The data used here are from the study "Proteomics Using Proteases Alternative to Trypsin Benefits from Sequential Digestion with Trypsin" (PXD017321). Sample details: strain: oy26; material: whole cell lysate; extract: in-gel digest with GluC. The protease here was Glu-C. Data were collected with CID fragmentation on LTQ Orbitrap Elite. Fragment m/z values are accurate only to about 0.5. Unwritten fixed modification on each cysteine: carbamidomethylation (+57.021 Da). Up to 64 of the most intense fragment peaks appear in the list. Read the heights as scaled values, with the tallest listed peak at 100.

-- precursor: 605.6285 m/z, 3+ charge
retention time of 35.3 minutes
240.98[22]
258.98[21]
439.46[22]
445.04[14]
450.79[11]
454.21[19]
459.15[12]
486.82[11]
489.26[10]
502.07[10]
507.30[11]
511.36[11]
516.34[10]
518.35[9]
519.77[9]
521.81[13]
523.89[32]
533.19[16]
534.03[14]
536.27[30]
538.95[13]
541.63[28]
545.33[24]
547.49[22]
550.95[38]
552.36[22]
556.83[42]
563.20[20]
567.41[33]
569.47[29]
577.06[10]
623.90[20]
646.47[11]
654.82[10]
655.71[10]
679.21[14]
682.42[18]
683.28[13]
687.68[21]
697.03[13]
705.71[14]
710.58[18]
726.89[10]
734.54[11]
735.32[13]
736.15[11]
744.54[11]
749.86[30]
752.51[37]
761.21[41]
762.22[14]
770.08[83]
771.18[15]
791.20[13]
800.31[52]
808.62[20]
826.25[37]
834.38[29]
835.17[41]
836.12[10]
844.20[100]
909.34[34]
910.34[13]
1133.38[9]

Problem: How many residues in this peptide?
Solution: Its length is 15 residues.

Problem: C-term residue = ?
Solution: Glutamate, symbol E.

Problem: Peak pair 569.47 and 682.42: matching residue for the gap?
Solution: Difference 112.95, in line with leucine or isoleucine (L/I) (residue mass 113.08).

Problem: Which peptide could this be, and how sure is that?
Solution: KAQQILSHCNKTEEE
Match confidence: 0.99
Alternative assignments: none in contention

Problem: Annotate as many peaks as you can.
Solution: b8++ or y11+++ 454.21, y4-H2O+ 489.26, y4+ 507.30, y8++ 523.89, b5-NH3+ 552.36, b14+++ 556.83, y14+++ 563.20, y9++ 567.41, b5+ 569.47, y10++ 623.90, b11++ 654.82, b6+ 682.42, b12++ 705.71, y12++ 744.54, b13++ 770.08, y13++ 808.62, b14++ 834.38, y14++ 844.20, y7+ 909.34, y7+ iso1 910.34, y9+ 1133.38

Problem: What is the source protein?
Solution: Putative coatomer subunit alpha (SPBPJ4664.04, Q96WV5), residues 777 to 791.

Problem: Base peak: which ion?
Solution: m/z 844.20 = y14++; the last 14 residues (AQQILSHCNKTEEE), charge 2+.

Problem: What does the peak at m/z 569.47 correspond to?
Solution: m/z 569.47, ion b5+, the first 5 residues (KAQQI), charge 1+.

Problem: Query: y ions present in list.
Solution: y4, y7, y8, y9, y10, y12, y13 and y14.